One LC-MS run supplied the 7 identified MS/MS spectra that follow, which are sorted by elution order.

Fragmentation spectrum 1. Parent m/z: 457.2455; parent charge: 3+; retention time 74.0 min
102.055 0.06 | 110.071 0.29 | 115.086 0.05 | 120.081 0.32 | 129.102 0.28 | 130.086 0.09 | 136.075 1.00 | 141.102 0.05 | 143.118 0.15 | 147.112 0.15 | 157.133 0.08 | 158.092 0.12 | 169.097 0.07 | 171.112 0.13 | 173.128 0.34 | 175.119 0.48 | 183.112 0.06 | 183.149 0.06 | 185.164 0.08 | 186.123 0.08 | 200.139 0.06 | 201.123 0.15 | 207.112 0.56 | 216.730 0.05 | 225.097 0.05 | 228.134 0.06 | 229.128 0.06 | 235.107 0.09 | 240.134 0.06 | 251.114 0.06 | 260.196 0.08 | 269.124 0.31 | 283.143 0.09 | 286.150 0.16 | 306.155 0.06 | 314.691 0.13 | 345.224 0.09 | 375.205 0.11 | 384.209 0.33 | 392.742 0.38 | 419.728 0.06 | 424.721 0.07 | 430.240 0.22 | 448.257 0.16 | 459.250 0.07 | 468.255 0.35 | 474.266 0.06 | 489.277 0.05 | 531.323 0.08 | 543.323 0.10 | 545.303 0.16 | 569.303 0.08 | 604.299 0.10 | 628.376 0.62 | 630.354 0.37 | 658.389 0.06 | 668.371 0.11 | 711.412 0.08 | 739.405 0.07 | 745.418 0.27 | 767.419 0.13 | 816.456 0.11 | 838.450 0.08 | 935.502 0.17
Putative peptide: AYSLPAHSLPSAR (prob. 99%)
Cleavages seen: 8 of 12
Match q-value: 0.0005
Fragment ions:
imm(H): 110.07
imm(Y): 136.08
internal PA-CO: 141.10
y1-NH3: 158.09
internal PA: 169.10
internal SL-CO: 173.13
y1: 175.12
internal SL-H2O: 183.11
internal SL: 201.12
a2: 207.11
internal HS: 225.10
y2-NH3: 229.13
b2: 235.11
internal PAH: 306.16
y7-H2O^2: 375.21
y7^2: 384.21
y8^2: 419.73
y4: 430.24
y9-H2O^2: 459.25
y9^2: 468.26
y5: 543.32
y6: 630.35
y7: 767.42
y8: 838.45
y9: 935.50

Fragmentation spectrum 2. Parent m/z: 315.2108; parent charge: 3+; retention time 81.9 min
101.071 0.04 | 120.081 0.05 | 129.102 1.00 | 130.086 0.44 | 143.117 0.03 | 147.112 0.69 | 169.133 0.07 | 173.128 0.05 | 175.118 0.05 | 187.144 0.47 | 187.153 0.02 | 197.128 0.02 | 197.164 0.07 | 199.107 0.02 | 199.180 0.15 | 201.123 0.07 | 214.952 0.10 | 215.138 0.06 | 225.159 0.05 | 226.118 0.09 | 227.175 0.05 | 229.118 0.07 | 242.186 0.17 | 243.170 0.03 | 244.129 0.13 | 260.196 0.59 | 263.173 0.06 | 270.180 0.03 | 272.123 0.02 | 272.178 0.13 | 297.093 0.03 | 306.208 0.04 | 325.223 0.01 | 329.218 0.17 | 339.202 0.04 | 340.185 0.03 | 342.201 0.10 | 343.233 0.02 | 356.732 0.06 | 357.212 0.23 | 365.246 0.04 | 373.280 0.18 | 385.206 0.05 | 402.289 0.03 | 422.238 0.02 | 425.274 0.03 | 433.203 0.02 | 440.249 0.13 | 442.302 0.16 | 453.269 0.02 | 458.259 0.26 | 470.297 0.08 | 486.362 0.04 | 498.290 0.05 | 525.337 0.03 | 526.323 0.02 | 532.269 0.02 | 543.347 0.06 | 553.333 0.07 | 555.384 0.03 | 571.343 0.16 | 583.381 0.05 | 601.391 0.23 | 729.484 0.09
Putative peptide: TLKDIILK (prob. 99%)
Cleavages seen: 6 of 7
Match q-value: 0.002
Fragment ions:
y1-H2O: 129.10
y1-NH3: 130.09
y1: 147.11
y3^2: 187.14
b2-H2O: 197.13
internal II-CO: 199.18
internal DI-CO: 201.12
b2: 215.14
internal II: 227.18
internal DI: 229.12
y2-H2O: 242.19
y2-NH3: 243.17
internal KD: 244.13
y2: 260.20
b3-H2O: 325.22
internal DII: 342.20
b3: 343.23
y6-NH3^2: 356.73
internal LKD: 357.21
y6^2: 365.25
y3: 373.28
b4-H2O: 440.25
b4: 458.26
internal LKDI: 470.30
y4: 486.36
a5: 543.35
b5-H2O: 553.33
b5: 571.34
y5-H2O: 583.38
y5: 601.39
y6: 729.48

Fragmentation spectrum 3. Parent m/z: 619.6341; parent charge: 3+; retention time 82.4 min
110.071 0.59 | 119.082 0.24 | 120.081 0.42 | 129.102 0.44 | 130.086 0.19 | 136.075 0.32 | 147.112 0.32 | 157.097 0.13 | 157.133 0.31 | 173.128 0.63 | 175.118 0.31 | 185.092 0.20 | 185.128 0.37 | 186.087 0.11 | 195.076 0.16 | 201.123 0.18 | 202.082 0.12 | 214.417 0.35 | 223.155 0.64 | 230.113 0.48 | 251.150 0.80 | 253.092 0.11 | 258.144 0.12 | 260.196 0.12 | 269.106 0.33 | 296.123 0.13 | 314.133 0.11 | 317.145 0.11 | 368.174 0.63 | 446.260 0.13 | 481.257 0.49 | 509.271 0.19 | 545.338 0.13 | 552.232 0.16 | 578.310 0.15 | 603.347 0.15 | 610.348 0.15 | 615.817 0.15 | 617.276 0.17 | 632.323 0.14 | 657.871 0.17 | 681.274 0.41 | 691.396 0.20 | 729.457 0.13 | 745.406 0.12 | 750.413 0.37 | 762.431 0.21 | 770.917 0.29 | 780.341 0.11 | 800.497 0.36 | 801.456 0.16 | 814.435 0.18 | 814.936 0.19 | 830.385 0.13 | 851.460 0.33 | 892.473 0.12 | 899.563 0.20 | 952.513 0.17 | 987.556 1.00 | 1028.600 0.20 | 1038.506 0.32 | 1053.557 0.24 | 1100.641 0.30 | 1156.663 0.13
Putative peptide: MHVIPLANSNVEEM[+15.9949]EK (prob. 99%)
Cleavages seen: 10 of 15
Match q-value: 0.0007
Fragment ions:
imm(H): 110.07
y1-H2O: 129.10
y1-NH3: 130.09
y1: 147.11
y2-H2O: 258.14
b2: 269.11
b3: 368.17
b4: 481.26
y4: 552.23
b5: 578.31
y5-CH4SO: 617.28
y5: 681.27
b6: 691.40
b7: 762.43
y6: 780.34
y7-CH4SO: 830.39

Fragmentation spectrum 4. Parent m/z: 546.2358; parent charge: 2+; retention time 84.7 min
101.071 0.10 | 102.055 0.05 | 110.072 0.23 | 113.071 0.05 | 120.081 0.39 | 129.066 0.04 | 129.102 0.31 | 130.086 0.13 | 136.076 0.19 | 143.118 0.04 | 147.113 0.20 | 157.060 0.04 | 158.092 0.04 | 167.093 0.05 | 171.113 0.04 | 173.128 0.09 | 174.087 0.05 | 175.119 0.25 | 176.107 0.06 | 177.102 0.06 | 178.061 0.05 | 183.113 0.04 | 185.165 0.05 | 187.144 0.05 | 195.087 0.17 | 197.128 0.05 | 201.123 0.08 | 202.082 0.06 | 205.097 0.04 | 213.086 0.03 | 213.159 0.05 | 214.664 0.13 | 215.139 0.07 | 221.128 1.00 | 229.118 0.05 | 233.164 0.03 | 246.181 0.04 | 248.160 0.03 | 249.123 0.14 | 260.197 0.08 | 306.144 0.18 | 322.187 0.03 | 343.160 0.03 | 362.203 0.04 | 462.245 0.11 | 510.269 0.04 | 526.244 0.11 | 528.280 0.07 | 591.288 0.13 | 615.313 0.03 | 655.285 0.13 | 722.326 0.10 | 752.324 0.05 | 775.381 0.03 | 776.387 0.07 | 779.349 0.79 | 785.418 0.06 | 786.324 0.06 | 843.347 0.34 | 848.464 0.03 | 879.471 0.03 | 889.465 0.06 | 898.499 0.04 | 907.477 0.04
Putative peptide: TFGMEGM[+15.9949]FR (prob. 99%)
Cleavages seen: 6 of 8
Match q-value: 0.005
Fragment ions:
imm(E): 102.06
imm(F): 120.08
y1-NH3: 158.09
y1: 175.12
a2: 221.13
b2: 249.12
b3: 306.14
y2: 322.19
y4-CH4SO: 462.25
y4: 526.24
y5-CH4SO: 591.29
y5: 655.29
y6-CH4SO: 722.33
y7-CH4SO: 779.35
y6: 786.32
y7: 843.35

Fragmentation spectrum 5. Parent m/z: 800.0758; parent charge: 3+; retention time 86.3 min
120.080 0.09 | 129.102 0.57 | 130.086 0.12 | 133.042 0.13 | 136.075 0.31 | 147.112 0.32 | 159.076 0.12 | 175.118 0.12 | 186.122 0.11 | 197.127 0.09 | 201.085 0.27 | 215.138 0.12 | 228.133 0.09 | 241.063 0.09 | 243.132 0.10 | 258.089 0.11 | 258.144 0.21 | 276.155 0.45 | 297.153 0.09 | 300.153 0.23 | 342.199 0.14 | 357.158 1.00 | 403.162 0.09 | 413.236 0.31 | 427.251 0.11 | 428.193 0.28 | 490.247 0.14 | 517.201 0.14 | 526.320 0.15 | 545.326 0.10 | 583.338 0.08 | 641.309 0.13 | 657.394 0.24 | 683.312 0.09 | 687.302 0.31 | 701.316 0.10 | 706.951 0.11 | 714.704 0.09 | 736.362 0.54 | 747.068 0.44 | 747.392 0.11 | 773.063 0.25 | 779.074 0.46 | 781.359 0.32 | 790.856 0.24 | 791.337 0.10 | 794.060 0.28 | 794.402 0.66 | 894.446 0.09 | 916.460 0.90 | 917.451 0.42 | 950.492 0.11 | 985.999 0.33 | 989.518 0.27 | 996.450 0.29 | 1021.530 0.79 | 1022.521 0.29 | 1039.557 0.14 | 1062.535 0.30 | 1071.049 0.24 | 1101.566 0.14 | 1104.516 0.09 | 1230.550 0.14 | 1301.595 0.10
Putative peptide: C[+57.0215]PVAAIRPAM[+15.9949]VDGKPSLEVDEK (prob. 90%)
Cleavages seen: 9 of 21
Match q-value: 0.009
Fragment ions:
y1-H2O: 129.10
y1-NH3: 130.09
a1: 133.04
y1: 147.11
internal GK: 186.12
internal PV: 197.13
internal LE-CO: 215.14
internal LE: 243.13
b2: 258.09
y2-H2O: 258.14
y2: 276.16
internal LEV: 342.20
b3: 357.16
b4: 428.19
y4: 490.25
internal PSLEVD: 641.31
p-H2O^3: 794.06
p-NH3^3: 794.40
y8: 916.46
y17^2: 950.49
y18^2: 986.00
y19^2: 1021.53
y20-NH3^2: 1062.54
y20^2: 1071.05
y10: 1101.57

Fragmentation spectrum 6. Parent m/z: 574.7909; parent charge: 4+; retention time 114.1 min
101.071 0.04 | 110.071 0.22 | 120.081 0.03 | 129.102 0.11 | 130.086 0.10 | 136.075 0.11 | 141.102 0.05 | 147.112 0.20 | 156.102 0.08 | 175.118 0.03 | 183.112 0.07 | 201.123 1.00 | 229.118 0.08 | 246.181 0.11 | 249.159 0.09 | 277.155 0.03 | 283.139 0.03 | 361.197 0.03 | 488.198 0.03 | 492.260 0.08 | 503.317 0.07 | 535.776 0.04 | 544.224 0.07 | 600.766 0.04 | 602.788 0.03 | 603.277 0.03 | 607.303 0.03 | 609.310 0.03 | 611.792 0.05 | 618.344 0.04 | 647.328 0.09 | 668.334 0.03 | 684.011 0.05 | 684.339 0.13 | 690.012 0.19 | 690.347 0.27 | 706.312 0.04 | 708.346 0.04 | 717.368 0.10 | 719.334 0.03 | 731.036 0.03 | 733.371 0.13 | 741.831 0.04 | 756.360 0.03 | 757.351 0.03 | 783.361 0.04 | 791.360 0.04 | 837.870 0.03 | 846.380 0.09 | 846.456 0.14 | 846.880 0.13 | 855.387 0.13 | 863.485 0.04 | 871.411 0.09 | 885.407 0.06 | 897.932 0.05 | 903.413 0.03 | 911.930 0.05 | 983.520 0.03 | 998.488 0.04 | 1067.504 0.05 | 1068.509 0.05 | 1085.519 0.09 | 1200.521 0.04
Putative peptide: DIQNIREDELSHLDDSGIVK (prob. 99%)
Cleavages seen: 11 of 19
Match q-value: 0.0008
Fragment ions:
imm(Q): 101.07
imm(H): 110.07
y1-H2O: 129.10
y1-NH3: 130.09
y1: 147.11
a2: 201.12
b2: 229.12
y2: 246.18
y9^2: 492.26
y5: 503.32
y10^2: 535.78
y16^3: 609.31
y6: 618.34
y17^3: 647.33
y18^3: 690.01
y18^3 iso1: 690.35
y7: 733.37
y8: 846.46
y9: 983.52

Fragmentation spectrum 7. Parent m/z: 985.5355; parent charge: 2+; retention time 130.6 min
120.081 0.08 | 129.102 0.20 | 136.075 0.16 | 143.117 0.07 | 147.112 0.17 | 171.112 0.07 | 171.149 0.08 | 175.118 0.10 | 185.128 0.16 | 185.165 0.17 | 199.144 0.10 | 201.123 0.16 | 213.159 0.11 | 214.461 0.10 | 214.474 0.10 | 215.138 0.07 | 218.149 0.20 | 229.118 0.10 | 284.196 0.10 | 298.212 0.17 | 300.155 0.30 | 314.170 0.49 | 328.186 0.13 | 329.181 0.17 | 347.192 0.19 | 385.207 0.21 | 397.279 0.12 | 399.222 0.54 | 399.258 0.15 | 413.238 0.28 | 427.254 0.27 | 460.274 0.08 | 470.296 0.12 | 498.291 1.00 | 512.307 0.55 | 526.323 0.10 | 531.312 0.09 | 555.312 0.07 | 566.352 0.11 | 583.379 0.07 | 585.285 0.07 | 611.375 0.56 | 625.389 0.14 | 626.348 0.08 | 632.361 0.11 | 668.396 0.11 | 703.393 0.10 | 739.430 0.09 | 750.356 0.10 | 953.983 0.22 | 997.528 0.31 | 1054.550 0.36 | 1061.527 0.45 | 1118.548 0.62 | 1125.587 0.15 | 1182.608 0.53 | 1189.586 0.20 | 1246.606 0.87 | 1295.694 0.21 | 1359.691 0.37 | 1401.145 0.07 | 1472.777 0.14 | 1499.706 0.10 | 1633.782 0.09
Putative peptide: VVDIAIIGAGPGGM[+15.9949]ATAIEAK (prob. 99%)
Cleavages seen: 16 of 20
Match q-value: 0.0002
Fragment ions:
y1-H2O: 129.10
internal IG-CO: 143.12
y1: 147.11
internal IG: 171.11
a2: 171.15
internal IA: 185.13
b2: 199.14
y2-NH3: 201.12
y2: 218.15
internal DI: 229.12
internal IIG: 284.20
internal IAI: 298.21
internal DIA: 300.16
b3: 314.17
internal VDI: 328.19
y3-H2O: 329.18
y3: 347.19
internal AIEA: 385.21
internal VDIA: 399.22
a4: 399.26
internal DIAI: 413.24
b4: 427.25
y4: 460.27
a5: 470.30
b5: 498.29
y5: 531.31
a6: 583.38
b6: 611.38
y6: 632.36
y7: 703.39
y11-CH4SO: 997.53
y12-CH4SO: 1054.55
y11: 1061.53
y12: 1118.55
y13-CH4SO: 1125.59
y14-CH4SO: 1182.61
y13: 1189.59
y14: 1246.61
y15-CH4SO: 1295.69
y15: 1359.69
y16: 1472.78

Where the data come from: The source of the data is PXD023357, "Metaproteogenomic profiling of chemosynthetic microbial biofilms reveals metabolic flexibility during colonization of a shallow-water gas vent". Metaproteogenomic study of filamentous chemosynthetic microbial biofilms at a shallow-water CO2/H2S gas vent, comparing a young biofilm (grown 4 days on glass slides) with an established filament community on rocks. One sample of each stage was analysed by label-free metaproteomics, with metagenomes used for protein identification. Sample conditions: organism: microbial mat metagenome (Epsilon- and Gammaproteobacteria); material: filamentous microbial biofilm; setting: shallow-water marine gas vent, about 3 m depth; extract: total protein, Laemmli buffer and urea, in-gel trypsin digest; method: label-free nanoLC-MS/MS, C18, Q Exactive HF, data-dependent acquisition. Proteolysis was carried out with trypsin.